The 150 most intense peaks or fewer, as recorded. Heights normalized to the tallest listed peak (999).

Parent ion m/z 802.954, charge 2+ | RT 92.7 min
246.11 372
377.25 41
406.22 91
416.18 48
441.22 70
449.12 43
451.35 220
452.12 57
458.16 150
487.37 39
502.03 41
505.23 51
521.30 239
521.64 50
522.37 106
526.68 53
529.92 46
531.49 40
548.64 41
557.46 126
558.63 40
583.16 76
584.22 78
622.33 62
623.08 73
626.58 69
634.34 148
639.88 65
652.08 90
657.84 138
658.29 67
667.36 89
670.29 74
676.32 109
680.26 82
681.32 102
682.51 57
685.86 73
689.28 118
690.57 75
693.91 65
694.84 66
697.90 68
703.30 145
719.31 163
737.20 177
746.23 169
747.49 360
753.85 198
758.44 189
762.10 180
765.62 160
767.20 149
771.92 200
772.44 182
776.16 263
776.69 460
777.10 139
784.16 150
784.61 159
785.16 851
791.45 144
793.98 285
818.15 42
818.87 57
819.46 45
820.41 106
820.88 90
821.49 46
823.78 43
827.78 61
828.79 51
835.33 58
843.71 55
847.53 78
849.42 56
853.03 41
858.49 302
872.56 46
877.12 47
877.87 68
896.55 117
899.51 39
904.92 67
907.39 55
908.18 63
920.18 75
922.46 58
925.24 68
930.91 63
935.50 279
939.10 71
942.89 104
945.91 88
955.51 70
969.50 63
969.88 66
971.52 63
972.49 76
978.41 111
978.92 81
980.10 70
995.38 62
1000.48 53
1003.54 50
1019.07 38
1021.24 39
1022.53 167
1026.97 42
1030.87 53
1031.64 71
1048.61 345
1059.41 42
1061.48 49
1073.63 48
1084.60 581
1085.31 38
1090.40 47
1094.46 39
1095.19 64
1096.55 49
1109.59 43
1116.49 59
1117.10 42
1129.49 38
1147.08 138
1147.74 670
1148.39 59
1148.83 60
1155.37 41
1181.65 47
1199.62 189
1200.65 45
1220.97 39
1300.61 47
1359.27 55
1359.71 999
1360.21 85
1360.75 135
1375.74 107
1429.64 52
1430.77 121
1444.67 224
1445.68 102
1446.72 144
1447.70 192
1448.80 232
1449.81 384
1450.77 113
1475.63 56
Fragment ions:
246.11,y2
406.22,b1
441.22,y4-NH3
458.16,y4
521.30,b2
634.34,b3
670.29,y6
747.49,b4
793.98,p-H2O 2+
858.49,y8
935.50,b6
971.52,y9
1048.61,b7
1084.60,y10
1147.74,b8
1181.65,y11-H2O
1199.62,y11
1200.65,y11 M+1
1359.71,b10
1430.77,b11
Candidate: [TMTpro]-TDLIGMIVPDAR - very strong
Molecular formula: C64[13C]7H122N16[15N]2O21S; Calculated mass: 1603.8928 Da; Bonds covered: 9 of 11; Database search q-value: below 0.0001; Precursor neutral mass: 1603.893 Da

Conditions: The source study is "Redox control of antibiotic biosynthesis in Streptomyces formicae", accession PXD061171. This one is from Streptomyces formicae. Conditions of this sample: material: whole-cell biomass; medium: SFM agar; time: 5 days growth. Digestion protease: trypsin. The measurements used Orbitrap Eclipse as the mass spectrometer and CID for fragmentation. MS2 resolution: low (0.5 m/z tolerance).